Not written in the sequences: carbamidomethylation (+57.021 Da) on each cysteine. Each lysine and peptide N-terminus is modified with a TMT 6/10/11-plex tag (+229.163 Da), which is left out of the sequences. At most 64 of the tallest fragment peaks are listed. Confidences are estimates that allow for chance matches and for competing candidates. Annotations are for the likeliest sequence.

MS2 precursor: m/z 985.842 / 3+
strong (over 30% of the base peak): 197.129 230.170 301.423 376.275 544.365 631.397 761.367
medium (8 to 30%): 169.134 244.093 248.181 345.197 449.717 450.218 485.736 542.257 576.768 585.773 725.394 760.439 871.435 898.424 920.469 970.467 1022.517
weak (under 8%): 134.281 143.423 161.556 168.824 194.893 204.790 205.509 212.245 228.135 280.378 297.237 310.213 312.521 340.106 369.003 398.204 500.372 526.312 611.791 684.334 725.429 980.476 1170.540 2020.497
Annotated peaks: 376.28 -> y1, 544.37 -> y3, 631.40 -> y4, 760.44 -> y5, 920.47 -> y6, 345.20 -> b1, 761.37 -> b4, 898.42 -> b5, 449.72 -> b5^2+, 542.26 -> b7^2+, 1170.54 -> b8, 585.77 -> b8^2+, 576.77 -> b8-18^2+, 169.13 -> int PV-28, 197.13 -> int PV, 228.14 -> int IN, 244.09 -> int NE, 310.21 -> int PVI, 398.20 -> int NSPV, 230.17 -> tag ion
Best candidate: DWTEHANSPVIINEVTCESPAK
Conf.: good, 90%
PTMs: only the fixed ones; Explained intensity: 66%; Bonds covered: 10 of 21; From protein: SLIT and NTRK-like protein 2 (Slitrk2, Q810C0); Species: Mus musculus; Observed mass: 2954.504 Da

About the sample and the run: In terms of species, the sample is from Mus musculus. Proteins were proteolysed with trypsin. The instrument was Q Exactive HF, and the fragmentation method was HCD.